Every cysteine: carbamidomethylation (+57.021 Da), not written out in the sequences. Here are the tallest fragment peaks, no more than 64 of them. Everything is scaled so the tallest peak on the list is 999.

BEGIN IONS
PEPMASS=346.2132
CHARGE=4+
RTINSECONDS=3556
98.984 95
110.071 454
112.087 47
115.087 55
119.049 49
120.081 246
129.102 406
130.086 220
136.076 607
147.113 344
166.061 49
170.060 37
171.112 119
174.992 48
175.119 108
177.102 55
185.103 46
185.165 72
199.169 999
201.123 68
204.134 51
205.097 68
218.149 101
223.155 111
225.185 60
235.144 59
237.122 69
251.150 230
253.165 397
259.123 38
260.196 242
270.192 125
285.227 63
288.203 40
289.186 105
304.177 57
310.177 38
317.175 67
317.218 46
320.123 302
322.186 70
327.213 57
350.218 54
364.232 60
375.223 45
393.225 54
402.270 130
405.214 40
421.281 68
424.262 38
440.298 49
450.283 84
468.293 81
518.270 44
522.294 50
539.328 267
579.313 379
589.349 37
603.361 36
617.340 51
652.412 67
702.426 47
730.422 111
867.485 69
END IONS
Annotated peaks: [(147.113, "y1 +K"), (218.149, "y2 +A"), (289.186, "y3 +A"), (402.270, "y4 +L"), (539.328, "y5 +H"), (652.412, "y6 +I"), (270.192, "b2 +IR"), (468.293, "b4 +PT"), (730.422, "b6 +YV"), (129.102, "y1-H2O"), (130.086, "y1-NH3"), (201.123, "y2-NH3"), (253.165, "b2-NH3"), (350.218, "b3-NH3"), (175.119, "b3-H2O^2"), (450.283, "b4-H2O"), (440.298, "a4"), (702.426, "a6"), (223.155, "IH-CO internal"), (251.150, "IH internal"), (322.186, "HLA internal"), (364.232, "IHL internal"), (393.225, "HLAA internal"), (518.270, "RPTY internal"), (110.071, "immonium H"), (112.087, "immonium R-NH3"), (136.076, "immonium Y")]
Shortlist:
1. IRPTYVIHLAAK, 99%
Modified residues: none; Elemental formula: C65H108N18O15; Calculated monoisotopic mass: 1380.8242 Da; Intensity explained: 53%; Cleavages seen: 8 of 11; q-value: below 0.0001

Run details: The sample was prepared from Schistosoma mansoni. The sample: material: male posterior third (back end); time: adult, 45 days after mouse infection; sex: male. The enzyme used for digestion was trypsin.